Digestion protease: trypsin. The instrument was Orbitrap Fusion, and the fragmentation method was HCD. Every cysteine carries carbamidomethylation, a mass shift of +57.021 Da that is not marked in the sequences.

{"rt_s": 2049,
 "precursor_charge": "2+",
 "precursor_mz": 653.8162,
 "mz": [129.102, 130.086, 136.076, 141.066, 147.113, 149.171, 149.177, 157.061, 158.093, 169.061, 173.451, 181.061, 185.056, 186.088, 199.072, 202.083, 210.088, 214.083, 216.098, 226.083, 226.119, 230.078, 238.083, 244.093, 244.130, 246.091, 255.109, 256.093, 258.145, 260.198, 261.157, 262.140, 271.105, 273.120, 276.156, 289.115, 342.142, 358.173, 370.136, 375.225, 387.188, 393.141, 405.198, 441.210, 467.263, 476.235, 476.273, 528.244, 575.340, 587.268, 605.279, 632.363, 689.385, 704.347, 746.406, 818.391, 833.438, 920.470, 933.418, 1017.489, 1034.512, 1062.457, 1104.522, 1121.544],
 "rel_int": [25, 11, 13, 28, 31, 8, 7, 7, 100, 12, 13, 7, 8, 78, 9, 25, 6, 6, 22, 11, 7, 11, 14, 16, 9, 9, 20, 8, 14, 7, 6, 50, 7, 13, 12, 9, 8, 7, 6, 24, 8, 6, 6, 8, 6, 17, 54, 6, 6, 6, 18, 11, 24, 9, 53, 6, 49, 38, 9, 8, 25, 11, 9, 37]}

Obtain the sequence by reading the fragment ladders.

The precursor is at m/z 653.8162, its charge is 2+, and its neutral mass is 1305.618 Da.

y series | from C-terminus | start H2O + H+ (19.018):
y1 147.113: +128.095 = K
y2 262.140: +115.027 = D
y3 375.225: +113.085 = L/I
y4 476.273: +101.048 = T
y5 575.340: +99.067 = V
y6 632.363: +57.023 = G
y7 689.385: +57.022 = G
y8 746.406: +57.021 = G
y9 833.438: +87.032 = S
y10 920.470: +87.032 = S
y11 1034.512: +114.042 = N
y12 1121.544: +87.032 = S
Delta mass, final y ion to intact peptide (MH+): 185.08 = tentatively A + N, or G + Q, order unknown

The b ladder begins at 1.007 (a proton) and is read from the N-terminus:
b2 186.088: +185.081 = tentatively A + N, or G + Q, order unknown
b3 273.120: +87.032 = S

Combined: {185.081}SNSSGGGVTLDK. These steps give only the mass of each gap. L stands for leucine or isoleucine, which have the same mass.

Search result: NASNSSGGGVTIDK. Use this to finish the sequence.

The gap of 185.081 is NA, calculated 185.080.
Peptide mass: 1305.616 Da (calculated).

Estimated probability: 99%
Matched peaks: y1-H2O = 129.102 | y1-NH3 = 130.086 | y1 = 147.113 | a2 = 158.093 | b2-NH3 = 169.061 | b2 = 186.088 | internal SN = 202.083 | y2-H2O = 244.130 | b3-H2O = 255.109 | b3-NH3 = 256.093 | internal GVT = 258.145 | y2 = 262.140 | internal SNS-H2O = 271.105 | b3 = 273.120 | internal SNS = 289.115 | b4-NH3 = 370.136 | y3 = 375.225 | y4 = 476.273 | y5 = 575.340 | y6 = 632.363 | y7 = 689.385 | y8 = 746.406 | y9 = 833.438 | y10 = 920.470 | y11-NH3 = 1017.489 | y11 = 1034.512 | y12-NH3 = 1104.522 | y12 = 1121.544